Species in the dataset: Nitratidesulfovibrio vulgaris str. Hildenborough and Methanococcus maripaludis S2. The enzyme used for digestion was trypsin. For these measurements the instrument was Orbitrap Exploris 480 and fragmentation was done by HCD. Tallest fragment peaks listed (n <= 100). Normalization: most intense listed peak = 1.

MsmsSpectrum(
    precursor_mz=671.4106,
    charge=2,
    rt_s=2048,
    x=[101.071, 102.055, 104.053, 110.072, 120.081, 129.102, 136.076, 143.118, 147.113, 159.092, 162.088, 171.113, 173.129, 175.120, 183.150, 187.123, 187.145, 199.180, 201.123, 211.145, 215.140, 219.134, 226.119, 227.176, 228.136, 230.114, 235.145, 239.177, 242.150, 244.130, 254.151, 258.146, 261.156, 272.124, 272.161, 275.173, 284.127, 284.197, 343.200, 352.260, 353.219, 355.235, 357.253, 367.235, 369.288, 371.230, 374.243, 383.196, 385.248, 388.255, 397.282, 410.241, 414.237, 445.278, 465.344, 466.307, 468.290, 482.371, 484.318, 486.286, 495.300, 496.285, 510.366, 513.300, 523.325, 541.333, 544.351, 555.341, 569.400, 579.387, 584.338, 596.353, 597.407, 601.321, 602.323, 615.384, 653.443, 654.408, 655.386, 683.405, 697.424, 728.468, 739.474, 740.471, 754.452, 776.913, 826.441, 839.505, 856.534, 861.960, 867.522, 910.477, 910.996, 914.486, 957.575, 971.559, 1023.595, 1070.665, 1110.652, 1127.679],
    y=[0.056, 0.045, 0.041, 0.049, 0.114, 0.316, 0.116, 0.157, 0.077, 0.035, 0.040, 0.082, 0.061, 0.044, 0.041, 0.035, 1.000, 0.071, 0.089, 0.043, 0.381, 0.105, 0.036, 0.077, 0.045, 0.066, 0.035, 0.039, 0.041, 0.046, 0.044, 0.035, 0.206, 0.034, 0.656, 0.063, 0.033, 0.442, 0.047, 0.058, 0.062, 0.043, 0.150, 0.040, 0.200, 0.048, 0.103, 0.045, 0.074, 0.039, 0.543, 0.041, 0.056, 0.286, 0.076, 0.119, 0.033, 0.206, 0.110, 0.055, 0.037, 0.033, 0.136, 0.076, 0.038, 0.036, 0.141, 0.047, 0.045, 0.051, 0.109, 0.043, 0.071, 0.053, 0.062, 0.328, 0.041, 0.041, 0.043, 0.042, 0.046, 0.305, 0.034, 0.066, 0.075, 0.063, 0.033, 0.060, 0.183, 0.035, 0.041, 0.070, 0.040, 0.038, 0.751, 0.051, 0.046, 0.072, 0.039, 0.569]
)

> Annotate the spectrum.
147.113: y1 +K
261.156: y2 +N
374.243: y3 +I
445.278: y4 +A
544.351: y5 +V
615.384: y6 +A
728.468: y7 +L
856.534: y8 +Q
957.575: y9 +T
1070.665: y10 +I
1127.679: y11 +G
215.140: b2 +TL
272.161: b3 +G
385.248: b4 +I
129.102: y1-H2O
244.130: y2-NH3
839.505: y8-NH3
1110.652: y11-NH3
555.341: y11-H2O 2+
254.151: b3-H2O
367.235: b4-H2O
187.145: a2
357.253: a4
143.118: internal LG-CO
171.113: internal LG
228.136: internal IN
230.114: internal TQ
242.150: internal QL
284.197: internal LGI
343.200: internal ITQ
355.235: internal LAVA
414.237: internal TQLA
101.071: immonium Q

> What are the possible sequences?
TLGITQLAVAINK
Confidence in the match: 99%

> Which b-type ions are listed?
b2, b3 and b4.